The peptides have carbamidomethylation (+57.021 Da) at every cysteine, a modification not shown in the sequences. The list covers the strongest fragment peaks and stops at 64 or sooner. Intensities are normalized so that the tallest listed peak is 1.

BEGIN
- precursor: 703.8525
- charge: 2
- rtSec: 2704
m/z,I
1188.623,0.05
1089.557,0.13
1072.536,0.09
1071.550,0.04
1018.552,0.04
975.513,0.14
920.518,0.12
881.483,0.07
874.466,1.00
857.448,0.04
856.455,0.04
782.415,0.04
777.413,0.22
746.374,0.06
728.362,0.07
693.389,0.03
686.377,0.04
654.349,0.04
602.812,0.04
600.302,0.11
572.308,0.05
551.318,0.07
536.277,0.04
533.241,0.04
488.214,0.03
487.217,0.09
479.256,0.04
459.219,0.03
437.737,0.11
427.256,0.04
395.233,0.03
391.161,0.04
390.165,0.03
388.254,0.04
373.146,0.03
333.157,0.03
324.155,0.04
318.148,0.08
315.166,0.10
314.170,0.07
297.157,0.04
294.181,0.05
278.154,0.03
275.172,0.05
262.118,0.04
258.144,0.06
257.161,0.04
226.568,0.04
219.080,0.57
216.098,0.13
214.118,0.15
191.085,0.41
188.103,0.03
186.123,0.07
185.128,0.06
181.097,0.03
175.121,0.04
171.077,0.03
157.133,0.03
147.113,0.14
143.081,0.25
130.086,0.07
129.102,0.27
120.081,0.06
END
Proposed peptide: SMVNTPPEYIQK
Conf.: 99%
Modified residues: none
Formula: C62H99N15O20S
Theoretical neutral mass: 1405.6912 Da
Error: -0.5 ppm
Share of listed intensity explained: 75%
Protein: protein-glutamate O-methyltransferase (Ferpe_1382, H9UD63)
Position in protein: 176-187
Observed mass: 1405.690 Da
Stretches of unproven order: S1-M2, P7-E8
Peaks accounted for: 129.10: y1-H2O | 130.09: y1-NH3 | 147.11: y1 | 186.12: internal VN-CO | 188.10: internal NT-CO | 191.09: a2 | 214.12: internal VN | 216.10: internal NT | 219.08: b2 | 257.16: y2-H2O | 258.14: y2-NH3 | 275.17: y2 | 297.16: internal VNT-H2O | 315.17: internal VNT | 318.15: b3 | 324.16: internal PPE | 388.25: y3 | 390.17: internal PEY | 437.74: y7^2+ | 479.26: y8-H2O^2+ | 487.22: internal PPEY | 533.24: b5 | 536.28: y9-H2O^2+ | 551.32: y4 | 600.30: internal PPEYI | 728.36: internal PPEYIQ | 777.41: y6 | 856.46: y7-H2O | 874.47: y7 | 975.51: y8 | 1071.55: y9-H2O | 1072.54: y9-NH3 | 1089.56: y9 | 1188.62: y10

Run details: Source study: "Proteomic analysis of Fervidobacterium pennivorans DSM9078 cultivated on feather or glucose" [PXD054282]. Sample source (organism): Fervidobacterium pennivorans DSM 9078. Recorded for this sample: strain: DSM 9078; genome: CP003260. Enzyme used for proteolysis: trypsin. Instrument for these spectra: Orbitrap Exploris 480.